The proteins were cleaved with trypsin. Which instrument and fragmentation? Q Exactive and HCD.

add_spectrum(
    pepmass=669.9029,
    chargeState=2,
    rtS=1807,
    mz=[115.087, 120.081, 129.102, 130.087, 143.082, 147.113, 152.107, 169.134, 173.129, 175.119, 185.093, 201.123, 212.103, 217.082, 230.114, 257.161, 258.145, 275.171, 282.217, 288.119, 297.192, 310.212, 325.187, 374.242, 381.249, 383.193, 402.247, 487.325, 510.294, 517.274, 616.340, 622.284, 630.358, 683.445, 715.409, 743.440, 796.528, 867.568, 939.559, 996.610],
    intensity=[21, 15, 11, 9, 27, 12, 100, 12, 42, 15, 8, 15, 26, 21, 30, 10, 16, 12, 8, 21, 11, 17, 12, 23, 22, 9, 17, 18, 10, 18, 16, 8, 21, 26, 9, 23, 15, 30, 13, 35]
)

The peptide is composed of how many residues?
12 residues.

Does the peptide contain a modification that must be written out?
Yes - crotonylation on K8.

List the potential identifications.
AASIEALK[Crotonyl]IVQK (99%)

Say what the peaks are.
mz,ion
115.087,a2
129.102,y1-H2O
130.087,y1-NH3
143.082,b2
147.113,y1
212.103,b3-H2O
230.114,b3
257.161,y2-H2O
258.145,y2-NH3
275.171,y2
325.187,b4-H2O
374.242,y3
381.249,internal ALK[Crotonyl]
487.325,y4
510.294,internal EALK[Crotonyl]
683.445,y5
796.528,y6
867.568,y7
996.610,y8

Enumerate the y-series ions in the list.
y1, y2, y3, y4, y5, y6, y7 and y8.

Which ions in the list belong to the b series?
b2 and b3.

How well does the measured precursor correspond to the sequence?
With a calculated m/z of 669.9032, the error comes to -0.5 ppm.

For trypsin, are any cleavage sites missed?
There are none.